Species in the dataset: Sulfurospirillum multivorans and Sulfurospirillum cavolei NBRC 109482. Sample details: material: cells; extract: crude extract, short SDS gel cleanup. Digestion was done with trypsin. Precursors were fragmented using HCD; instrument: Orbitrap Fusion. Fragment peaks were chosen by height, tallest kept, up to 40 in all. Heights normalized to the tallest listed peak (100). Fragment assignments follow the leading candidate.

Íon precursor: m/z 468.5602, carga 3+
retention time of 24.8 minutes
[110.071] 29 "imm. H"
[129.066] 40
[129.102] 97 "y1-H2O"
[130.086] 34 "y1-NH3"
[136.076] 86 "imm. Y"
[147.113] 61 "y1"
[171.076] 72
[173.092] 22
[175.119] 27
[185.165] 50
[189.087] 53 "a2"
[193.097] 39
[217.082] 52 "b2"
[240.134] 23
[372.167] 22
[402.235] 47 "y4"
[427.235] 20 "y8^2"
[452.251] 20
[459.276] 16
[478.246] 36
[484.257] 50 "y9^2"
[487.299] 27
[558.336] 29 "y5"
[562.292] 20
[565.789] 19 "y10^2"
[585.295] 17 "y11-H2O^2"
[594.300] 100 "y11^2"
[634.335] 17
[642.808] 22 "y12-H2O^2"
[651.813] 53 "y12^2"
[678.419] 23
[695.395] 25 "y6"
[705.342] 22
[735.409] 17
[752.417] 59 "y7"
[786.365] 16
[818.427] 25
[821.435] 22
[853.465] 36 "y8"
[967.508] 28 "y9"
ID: TDGYNTGHRPGTK
Probability correct: 99%
Modifications: none | Chemical formula: C58H90N20O21 | Calculated monoisotopic mass: 1402.6589 Da | Precursor mass error: -0.1 ppm | Bond coverage: 10 of 12 | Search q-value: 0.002 | Observed mass: 1402.659 Da | Specificity: one end was not made by the enzyme | Order not shown by the fragments: P10-T12